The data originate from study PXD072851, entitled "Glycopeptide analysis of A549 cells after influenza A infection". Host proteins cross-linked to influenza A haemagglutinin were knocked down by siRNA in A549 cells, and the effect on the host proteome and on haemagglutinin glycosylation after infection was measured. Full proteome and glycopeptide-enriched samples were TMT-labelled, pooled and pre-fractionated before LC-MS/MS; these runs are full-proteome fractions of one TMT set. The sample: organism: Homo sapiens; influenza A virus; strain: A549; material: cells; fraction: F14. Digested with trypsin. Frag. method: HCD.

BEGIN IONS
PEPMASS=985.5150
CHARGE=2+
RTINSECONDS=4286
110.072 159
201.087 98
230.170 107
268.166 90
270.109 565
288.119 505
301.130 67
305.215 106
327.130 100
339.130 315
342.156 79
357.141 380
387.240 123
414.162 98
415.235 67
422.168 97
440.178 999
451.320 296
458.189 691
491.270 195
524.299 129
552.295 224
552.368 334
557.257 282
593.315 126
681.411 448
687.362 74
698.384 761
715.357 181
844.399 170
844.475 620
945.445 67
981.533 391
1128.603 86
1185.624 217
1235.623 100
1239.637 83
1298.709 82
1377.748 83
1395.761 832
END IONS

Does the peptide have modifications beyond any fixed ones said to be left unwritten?
Yes. To be listed: acetylation on the N-terminus and a TMTpro tag on K15.

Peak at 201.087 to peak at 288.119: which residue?
The separation is 87.032, consistent with serine (S) at residue mass 87.032.

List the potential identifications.
[Acetyl]-ASSSTVPLGFHYETK[TMTpro], probability 99%

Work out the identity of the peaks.
y9 (1395.761) | y9++ (698.384) | b5-H2O (458.189) | y4 (844.475) | b3-H2O (270.109) | b3 (288.119) | y3 (681.411) | y5 (981.533) | b4-H2O (357.141) | y2 (552.368) | y1 (451.320) | b6-H2O (557.257) | int(PLGFH) (552.295) | y7 (1185.624) | int(PLGFHY) (715.357) | imm(H) (110.072) | y7++ (593.315) | whole tag (305.215) | b2 (201.087) | int(PLG) (268.166) | y6 (1128.603) | y9-H2O (1377.748) | y8 (1298.709) | int(GFH) (342.156) | int(HY) (301.130) | int(PLGF) (415.235)

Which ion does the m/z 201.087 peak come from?
At m/z 201.087 the ion is b2, which denotes the first 2 residues (AS), charge 1+.

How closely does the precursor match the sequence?
Referenced to the computed m/z of 985.5132, the error is +1.9 ppm.